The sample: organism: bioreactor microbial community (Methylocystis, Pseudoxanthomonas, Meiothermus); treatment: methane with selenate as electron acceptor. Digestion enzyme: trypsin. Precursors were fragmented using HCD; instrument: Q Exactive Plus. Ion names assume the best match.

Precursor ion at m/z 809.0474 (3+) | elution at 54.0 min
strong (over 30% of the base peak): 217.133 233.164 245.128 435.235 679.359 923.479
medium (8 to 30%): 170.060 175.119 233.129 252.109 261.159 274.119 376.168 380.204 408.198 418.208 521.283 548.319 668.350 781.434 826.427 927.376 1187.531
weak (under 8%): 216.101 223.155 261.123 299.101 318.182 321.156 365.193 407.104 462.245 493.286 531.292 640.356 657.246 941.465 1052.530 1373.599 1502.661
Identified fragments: y1 = 175.119, PF-CO internal = 217.133, PY-CO internal = 233.129, a2 = 233.164, PF internal = 245.128, NH internal = 252.109, PY internal = 261.123, b2 = 261.159, b3 = 318.182, y2-NH3 = 321.156, NHI internal = 365.193, PFM internal = 376.168, C(+57.02)MD internal = 407.104, GVNH internal = 408.198, y3-NH3 = 418.208, y3 = 435.235, y7++ = 462.245, b5 = 531.292, y4 = 548.319, a6 = 640.356, b6 = 668.350, y5 = 679.359, b7 = 781.434, y6 = 826.427, y7 = 923.479, b8 = 941.465, y8 = 1052.530, b10 = 1187.531, b11 = 1373.599, b12 = 1502.661
Rank 1: FLGVNHIC(+57.02)MDWEPFMLPYR - secure, 99%
Modifications: carbamidomethylation on C8 | Elemental formula: C113H161N27O27S3 | Calculated monoisotopic mass: 2424.1217 Da | Mass error: -0.6 ppm | Explained intensity: 89% | Bond coverage: 14 of 18